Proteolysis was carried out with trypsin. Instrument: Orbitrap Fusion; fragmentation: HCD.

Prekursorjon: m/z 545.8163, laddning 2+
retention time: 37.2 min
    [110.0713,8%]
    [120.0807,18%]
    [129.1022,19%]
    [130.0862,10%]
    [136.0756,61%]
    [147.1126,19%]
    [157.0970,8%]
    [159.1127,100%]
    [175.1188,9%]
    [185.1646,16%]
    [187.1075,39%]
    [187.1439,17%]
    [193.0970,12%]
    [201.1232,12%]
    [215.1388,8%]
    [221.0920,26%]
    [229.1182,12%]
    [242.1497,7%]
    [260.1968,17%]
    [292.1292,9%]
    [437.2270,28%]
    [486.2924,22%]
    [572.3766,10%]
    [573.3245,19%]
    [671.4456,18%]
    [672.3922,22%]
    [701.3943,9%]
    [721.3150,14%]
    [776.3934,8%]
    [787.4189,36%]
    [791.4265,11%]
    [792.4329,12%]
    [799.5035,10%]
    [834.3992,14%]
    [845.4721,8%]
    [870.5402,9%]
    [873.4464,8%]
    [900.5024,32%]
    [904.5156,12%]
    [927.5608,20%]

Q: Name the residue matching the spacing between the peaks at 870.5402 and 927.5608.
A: The spacing comes out at 57.0206. That corresponds to glycine (G), residue mass 57.0215.

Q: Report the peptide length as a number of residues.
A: Its length is 10 residues.

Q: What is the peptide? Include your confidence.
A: YGAQVQALLK (99%)

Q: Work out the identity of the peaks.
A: 147.1126 (y1), 260.1968 (y2), 572.3766 (y5), 671.4456 (y6), 799.5035 (y7), 870.5402 (y8), 927.5608 (y9), 221.0920 (b2), 292.1292 (b3), 129.1022 (y1-H2O), 130.0862 (y1-NH3), 193.0970 (a2), 136.0756 (imm Y)